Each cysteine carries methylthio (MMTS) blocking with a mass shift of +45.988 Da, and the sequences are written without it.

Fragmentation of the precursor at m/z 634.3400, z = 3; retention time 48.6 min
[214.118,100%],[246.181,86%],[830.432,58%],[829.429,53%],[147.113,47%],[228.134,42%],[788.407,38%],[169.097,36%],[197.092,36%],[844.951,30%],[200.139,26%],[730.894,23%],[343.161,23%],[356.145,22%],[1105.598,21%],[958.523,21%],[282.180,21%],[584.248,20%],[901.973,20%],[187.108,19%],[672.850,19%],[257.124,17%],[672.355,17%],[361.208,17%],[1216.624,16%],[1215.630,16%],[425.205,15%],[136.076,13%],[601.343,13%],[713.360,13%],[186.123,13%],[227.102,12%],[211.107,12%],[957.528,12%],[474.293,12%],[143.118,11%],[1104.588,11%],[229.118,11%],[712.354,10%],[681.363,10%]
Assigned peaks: 147.113 = y1; 246.181 = y2; 361.208 = y3; 474.293 = y4; 829.429 = y7; 957.528 = y8; 1104.588 = y9; 214.118 = b2; 1215.630 = y10-NH3; 197.092 = b2-NH3; 425.205 = b4-NH3; 186.123 = a2; 200.139 = int NL-CO; 227.102 = int PE; 228.134 = int NL; 229.118 = int LD; 257.124 = int QQ; 343.161 = int NLD; 356.145 = int PEE; 1216.624 = y10-NH3 13C
Best match: VNLDVQQFKPEEIDVK
Match probability: 0.99
Next best: none
Formula: C85H137N21O28
Calculated monoisotopic mass: 1899.9942 Da
Bond coverage: 8 of 15
From protein: Alpha-crystallin A chain-like (LOC103512951, A0A1S3D7B6)
Location: 77-92
Measured neutral mass: 1899.998 Da
Order not fixed by the main ion series: V1-N2, L3-Q7, P10-E12

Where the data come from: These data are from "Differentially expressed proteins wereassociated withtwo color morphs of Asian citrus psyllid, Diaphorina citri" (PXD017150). Organism: Diaphorina citri. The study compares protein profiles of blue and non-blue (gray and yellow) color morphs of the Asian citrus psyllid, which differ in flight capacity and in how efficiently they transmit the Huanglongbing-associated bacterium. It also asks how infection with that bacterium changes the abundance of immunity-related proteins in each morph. Cleaved with trypsin. Instrument = Q Exactive.